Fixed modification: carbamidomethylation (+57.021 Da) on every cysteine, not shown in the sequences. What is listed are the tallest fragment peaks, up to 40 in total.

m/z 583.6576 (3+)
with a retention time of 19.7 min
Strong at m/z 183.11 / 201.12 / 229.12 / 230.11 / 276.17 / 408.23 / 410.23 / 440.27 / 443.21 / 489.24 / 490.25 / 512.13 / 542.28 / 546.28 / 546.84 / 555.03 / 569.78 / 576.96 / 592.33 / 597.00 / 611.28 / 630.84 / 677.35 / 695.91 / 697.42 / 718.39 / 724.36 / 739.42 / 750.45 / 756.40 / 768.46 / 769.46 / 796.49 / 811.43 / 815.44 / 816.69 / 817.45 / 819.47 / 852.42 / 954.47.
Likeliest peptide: IK[+114.0429]ELVVTQLGYDTR
Reliability: probable, 90%
Other possibilities: none found
Monoisotopic mass: 1747.9468 Da; Backbone bonds with an ion: 6 of 13; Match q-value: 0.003; Species: Homo sapiens
What each peak is: 697.42 = b5; 611.28 = y5; 724.36 = y6; 796.49 = b6; 440.27 = b7-H2O++; 852.42 = y7; 276.17 = y2

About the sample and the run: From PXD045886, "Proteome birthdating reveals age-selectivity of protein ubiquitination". The sample analysed here came from Homo sapiens. Proteolysis: trypsin. Note that the data were acquired on Orbitrap Fusion Lumos with HCD fragmentation.